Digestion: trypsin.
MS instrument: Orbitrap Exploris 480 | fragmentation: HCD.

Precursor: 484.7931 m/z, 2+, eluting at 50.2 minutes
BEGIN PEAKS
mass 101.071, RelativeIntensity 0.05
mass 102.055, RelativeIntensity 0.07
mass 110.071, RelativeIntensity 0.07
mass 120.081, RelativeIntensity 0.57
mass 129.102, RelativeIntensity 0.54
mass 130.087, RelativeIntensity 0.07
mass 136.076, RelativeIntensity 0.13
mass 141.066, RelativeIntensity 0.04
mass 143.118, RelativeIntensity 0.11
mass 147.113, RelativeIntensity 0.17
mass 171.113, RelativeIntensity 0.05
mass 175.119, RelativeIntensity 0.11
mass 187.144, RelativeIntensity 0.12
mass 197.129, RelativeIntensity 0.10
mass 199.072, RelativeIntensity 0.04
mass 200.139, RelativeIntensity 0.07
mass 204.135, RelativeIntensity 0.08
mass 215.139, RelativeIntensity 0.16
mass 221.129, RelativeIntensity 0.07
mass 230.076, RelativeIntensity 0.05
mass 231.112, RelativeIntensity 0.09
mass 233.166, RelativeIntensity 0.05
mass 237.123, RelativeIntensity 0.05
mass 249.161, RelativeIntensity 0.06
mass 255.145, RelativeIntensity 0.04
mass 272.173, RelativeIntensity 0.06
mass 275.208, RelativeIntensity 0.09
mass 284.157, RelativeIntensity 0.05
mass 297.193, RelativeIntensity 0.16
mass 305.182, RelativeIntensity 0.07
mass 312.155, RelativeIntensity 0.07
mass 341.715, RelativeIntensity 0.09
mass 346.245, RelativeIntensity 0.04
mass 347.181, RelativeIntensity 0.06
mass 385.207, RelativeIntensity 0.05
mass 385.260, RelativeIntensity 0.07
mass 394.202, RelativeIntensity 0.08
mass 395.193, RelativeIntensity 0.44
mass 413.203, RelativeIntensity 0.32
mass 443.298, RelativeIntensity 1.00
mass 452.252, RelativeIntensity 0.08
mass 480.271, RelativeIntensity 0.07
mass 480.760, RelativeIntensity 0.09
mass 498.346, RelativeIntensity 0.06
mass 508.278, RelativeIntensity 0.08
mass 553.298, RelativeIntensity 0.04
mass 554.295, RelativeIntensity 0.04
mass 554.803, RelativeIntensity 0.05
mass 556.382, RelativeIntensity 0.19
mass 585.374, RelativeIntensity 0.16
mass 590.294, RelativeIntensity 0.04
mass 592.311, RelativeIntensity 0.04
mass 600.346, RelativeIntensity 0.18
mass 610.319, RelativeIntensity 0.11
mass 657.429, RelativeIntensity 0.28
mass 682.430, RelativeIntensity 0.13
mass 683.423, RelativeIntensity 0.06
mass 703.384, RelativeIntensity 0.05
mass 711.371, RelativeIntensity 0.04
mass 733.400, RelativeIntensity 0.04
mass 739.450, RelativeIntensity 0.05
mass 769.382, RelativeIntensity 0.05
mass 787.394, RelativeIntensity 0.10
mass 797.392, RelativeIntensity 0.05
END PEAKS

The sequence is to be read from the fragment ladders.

Neutral precursor mass: 967.572 Da, from m/z 484.7931 at charge 2+.

We read the y series from the C-terminus, starting from water plus a proton (19.018):
y1 147.113: +128.095 = K
y2 275.208: +128.095 = K
y3 346.245: +71.037 = A
y4 443.298: +97.053 = P
y5 556.382: +113.084 = L/I
y6 657.429: +101.047 = T
Whole peptide (MH+) minus the last y ion: 311.15 = a stretch that the mass alone does not identify

Take a proton (1.007) as the start and read the b series from the N-terminus:
b 199.072: +198.065 = a stretch that the mass alone does not identify
b 312.155: +113.083 = L/I
b 413.203: +101.048 = T

Sequence with mass gaps: {198.065}LTLPAKK. Leu and Ile weigh the same, so both are written L.

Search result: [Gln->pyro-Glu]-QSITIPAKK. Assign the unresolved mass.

[Gln->pyro-Glu]-QS accounts for the 198.065 gap (calc. 198.064).
Calculated mass 967.570 Da; observed 967.572 Da.

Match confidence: confident, 99%
Annotation:
| m/z | ion |
|---|---|
| 147.113 | y1 |
| 275.208 | y2 |
| 346.245 | y3 |
| 443.298 | y4 |
| 556.382 | y5 |
| 657.429 | y6 |
| 199.072 | b2 |
| 312.155 | b3 |
| 413.203 | b4 |
| 129.102 | y1-H2O |
| 130.087 | y1-NH3 |
| 395.193 | b4-H2O |
| 508.278 | b5-H2O |
| 385.207 | a4 |
| 297.193 | int. PAK |
| 101.071 | immonium Q |